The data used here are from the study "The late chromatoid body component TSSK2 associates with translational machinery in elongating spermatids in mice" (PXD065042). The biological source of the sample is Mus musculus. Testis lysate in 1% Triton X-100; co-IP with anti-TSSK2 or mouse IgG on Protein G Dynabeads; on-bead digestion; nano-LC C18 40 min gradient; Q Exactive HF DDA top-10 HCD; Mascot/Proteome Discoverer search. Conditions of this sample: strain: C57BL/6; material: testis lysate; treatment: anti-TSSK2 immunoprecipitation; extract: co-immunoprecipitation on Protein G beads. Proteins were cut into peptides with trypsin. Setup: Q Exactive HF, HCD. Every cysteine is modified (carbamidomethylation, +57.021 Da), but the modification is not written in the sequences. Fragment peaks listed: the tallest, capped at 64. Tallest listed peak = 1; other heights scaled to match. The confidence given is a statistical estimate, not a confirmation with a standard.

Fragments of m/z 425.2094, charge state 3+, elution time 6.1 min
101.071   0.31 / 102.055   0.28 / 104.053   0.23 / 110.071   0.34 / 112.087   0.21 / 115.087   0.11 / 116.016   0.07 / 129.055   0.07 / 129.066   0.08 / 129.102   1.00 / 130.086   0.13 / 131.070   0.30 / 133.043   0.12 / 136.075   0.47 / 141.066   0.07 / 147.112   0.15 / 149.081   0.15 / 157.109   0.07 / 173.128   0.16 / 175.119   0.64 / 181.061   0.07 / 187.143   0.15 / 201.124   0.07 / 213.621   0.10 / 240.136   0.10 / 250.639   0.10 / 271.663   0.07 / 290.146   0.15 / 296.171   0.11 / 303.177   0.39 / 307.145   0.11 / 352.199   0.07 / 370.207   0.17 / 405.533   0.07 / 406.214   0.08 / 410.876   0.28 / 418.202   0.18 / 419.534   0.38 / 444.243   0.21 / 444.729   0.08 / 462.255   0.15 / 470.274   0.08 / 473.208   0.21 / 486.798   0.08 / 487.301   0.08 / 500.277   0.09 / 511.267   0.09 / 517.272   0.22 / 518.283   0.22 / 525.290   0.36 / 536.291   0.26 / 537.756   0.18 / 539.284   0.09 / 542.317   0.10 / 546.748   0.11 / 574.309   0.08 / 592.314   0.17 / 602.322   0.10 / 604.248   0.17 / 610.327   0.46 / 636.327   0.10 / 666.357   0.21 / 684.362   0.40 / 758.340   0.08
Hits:
- (carb)-RGESMQPNRR [70%]
Interpreted peaks: imm(Q) (101.071), imm(E) (102.055), imm(M) (104.053), imm(R-17) (112.087), y(1)-18 (157.109), y(1) (175.119), y(4)(2+) (271.663), precursor-17(3+) (419.534), y(7)(2+) (444.729), b(4) (473.208), y(4)-17 (525.290), y(9)(2+) (537.756), y(4) (542.317), b(5) (604.248)